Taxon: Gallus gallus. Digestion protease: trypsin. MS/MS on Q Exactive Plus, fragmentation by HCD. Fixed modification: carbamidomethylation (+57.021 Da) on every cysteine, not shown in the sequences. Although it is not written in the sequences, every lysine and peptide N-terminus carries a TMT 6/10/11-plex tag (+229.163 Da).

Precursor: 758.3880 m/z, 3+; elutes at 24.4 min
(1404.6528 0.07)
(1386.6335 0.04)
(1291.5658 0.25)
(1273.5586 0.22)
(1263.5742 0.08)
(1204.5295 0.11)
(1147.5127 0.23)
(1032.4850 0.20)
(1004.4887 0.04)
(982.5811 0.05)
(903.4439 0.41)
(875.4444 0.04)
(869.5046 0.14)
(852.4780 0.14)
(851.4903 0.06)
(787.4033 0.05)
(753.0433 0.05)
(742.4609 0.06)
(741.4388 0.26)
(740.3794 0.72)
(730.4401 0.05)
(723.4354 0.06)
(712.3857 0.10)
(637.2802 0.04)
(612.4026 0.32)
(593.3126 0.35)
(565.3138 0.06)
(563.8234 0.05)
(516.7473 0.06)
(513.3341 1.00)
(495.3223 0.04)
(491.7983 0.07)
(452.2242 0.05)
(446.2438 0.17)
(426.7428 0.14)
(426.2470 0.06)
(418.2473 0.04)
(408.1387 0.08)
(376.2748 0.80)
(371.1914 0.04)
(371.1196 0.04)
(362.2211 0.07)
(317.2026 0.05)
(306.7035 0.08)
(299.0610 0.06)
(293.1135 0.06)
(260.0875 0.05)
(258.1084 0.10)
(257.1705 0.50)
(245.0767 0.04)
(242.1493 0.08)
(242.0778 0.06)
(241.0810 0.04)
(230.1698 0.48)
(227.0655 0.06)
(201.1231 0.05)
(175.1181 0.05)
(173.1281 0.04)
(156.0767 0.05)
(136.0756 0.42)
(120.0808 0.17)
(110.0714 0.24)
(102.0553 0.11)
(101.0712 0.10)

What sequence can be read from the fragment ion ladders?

Neutral precursor mass: 2272.142 Da, from m/z 758.3880 at charge 3+.

y ladder as read from the C-terminus, with water plus a proton (19.018) as the base:
y1 376.2748: +357.2570 = K(+229.16)
y2 513.3341: +137.0593 = H
y3 612.4026: +99.0685 = V
y4 741.4388: +129.0362 = E
y5 869.5046: +128.0658 = Q
y6 982.5811: +113.0765 = L/I
MH+ exceeds the last y ion by 1290.57, corresponding to an unresolved gap

b series from the N-terminal end, starting value H+ (1.007):
b1 317.2026: +316.1953 = S with the terminal +229.16
b2 446.2438: +129.0412 = E
b3 593.3126: +147.0688 = F
b4 740.3794: +147.0668 = F
b5 903.4439: +163.0645 = Y
b6 1032.4850: +129.0411 = E
b7 1147.5127: +115.0277 = D
b8 1204.5295: +57.0168 = G
b9 1291.5658: +87.0363 = S
b10 1404.6528: +113.0870 = L/I

Assigned peptide SEFFYEDGSLQEVHK, theoretical mass 2272.142 Da. The masses do not tell L from I, so that choice is not read from the ladders.

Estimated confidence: 0.99
Ions assigned: 101.0712 is imm Q, 102.0553 is imm E, 110.0714 is imm H, 120.0808 is imm F, 136.0756 is imm Y, 173.1281 is internal SL-CO, 201.1231 is internal SL, 227.0655 is internal ED-H2O, 230.1698 is whole tag, 242.0778 is internal DGS-H2O, 242.1493 is internal LQ, 245.0767 is internal ED, 257.1705 is y2 2+, 258.1084 is internal QE, 260.0875 is internal DGS, 293.1135 is internal YE, 306.7035 is y3 2+, 317.2026 is b1, 362.2211 is y4-H2O 2+, 371.1914 is internal LQE, 376.2748 is y1, 408.1387 is internal YED, 418.2473 is a2, 426.2470 is y5-H2O 2+, 426.7428 is y5-NH3 2+, 446.2438 is b2, 491.7983 is y6 2+, 495.3223 is y2-H2O, 513.3341 is y2, 563.8234 is y8 2+, 565.3138 is a3, 593.3126 is b3, 612.4026 is y3, 712.3857 is a4, 723.4354 is y4-H2O, 740.3794 is b4, 741.4388 is y4, 851.4903 is y5-H2O, 852.4780 is y5-NH3, 869.5046 is y5, 875.4444 is a5, 903.4439 is b5, 982.5811 is y6, 1004.4887 is a6, 1032.4850 is b6, 1147.5127 is b7, 1204.5295 is b8, 1263.5742 is a9, 1273.5586 is b9-H2O, 1291.5658 is b9, 1386.6335 is b10-H2O, 1404.6528 is b10